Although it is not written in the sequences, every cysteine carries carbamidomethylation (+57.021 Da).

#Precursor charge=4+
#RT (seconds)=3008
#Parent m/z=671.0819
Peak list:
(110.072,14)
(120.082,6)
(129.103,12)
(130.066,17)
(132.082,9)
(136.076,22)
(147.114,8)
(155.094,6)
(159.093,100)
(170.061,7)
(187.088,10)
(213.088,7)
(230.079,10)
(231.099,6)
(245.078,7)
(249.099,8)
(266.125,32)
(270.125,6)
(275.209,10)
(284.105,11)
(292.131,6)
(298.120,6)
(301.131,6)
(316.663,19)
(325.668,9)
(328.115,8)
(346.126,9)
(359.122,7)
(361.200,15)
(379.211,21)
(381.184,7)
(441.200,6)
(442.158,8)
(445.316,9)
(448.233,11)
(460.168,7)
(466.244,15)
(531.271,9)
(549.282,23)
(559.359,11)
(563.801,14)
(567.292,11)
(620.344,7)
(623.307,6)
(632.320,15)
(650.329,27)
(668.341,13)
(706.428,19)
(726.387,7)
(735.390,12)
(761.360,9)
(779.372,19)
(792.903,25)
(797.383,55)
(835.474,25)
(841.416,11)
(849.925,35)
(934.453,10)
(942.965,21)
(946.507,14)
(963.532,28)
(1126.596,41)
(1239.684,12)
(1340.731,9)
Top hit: HQLSTTEWNDETLYQEFNGLKK [confident, 99%]
Modified residues: none
Explained intensity: 84%
Backbone bonds with an ion: 19 of 21
Protein: Chitotriosidase-1 (CHIT1, Q13231)
Protein's organism: Homo sapiens
Observed mass: 2680.298 Da
Peak annotations: 159.09 [W immonium]; 797.38 [b7]; 1126.60 [y9]; 849.93 [y14^2+]; 266.13 [b2]; 963.53 [y8]; 650.33 [b6-H2O]; 792.90 [y13^2+]; 835.47 [y7]; 549.28 [b5-H2O]; 136.08 [Y immonium]; 379.21 [b3]; 942.97 [y15^2+]; 779.37 [b7-H2O]; 706.43 [y6]; 361.20 [b3-H2O]; 466.24 [b4]; 110.07 [H immonium]; 563.80 [y9^2+]; 946.51 [y8-NH3]; 668.34 [b6]; 129.10 [y1-H2O]; 735.39 [y12^2+]; 1239.68 [y10]; 567.29 [b5]; 448.23 [b4-H2O]; 841.42 [y14-NH3^2+]; 559.36 [y5]; 275.21 [y2]; 230.08 [int. ND]; 934.45 [y15-NH3^2+]; 346.13 [int. DET]; 325.67 [b6-H2O^2+]; 1340.73 [y11]; 445.32 [y4]; 249.10 [b2-NH3]; 147.11 [y1]; 328.12 [int. DET-H2O]; 620.34 [y10^2+]; 726.39 [y12-H2O^2+]; 460.17 [int. NDET]; 213.09 [int. TE-H2O]; 359.12 [int. NDE]; 245.08 [int. DE]; 120.08 [F immonium]; 231.10 [int. TE]; 301.13 [int. WN]; 292.13 [int. YQ]

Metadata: The sample analysed here came from Homo sapiens. Fragment ions were generated by HCD.